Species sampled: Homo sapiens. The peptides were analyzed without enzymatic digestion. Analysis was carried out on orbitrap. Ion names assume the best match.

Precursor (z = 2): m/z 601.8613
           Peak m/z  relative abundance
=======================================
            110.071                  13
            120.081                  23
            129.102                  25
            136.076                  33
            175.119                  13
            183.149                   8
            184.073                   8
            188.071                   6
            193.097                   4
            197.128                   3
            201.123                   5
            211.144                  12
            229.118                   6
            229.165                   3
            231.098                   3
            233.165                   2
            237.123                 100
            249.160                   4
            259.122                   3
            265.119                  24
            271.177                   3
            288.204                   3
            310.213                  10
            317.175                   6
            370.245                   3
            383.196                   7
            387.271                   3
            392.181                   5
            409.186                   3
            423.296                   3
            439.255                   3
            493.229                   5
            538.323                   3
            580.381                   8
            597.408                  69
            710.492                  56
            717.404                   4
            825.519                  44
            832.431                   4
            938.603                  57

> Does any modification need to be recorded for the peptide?
No modification to report.

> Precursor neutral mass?
First m/z − 1.00728, then × 2: 1201.708 Da.

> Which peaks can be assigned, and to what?
175.119 = y1 | 288.204 = y2 | 387.271 = y3 | 597.408 = y5 | 710.492 = y6 | 825.519 = y7 | 938.603 = y8 | 265.119 = b2 | 493.229 = b4 | 271.177 = y2-NH3 | 370.245 = y3-NH3 | 580.381 = y5-NH3 | 237.123 = a2 | 183.149 = internal IP-CO | 201.123 = internal LD-CO | 211.144 = internal IP | 229.118 = internal LD | 310.213 = internal PLV | 392.181 = internal YLD | 423.296 = internal IPLV | 439.255 = internal LDIP | 136.076 = Imm-Y

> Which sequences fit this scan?
TYLDIPLVIR
Match confidence: 0.99
Other contenders: none

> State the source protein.
Ubiquitin carboxyl-terminal hydrolase 47 (USP47, Q96K76), residues 323 to 332.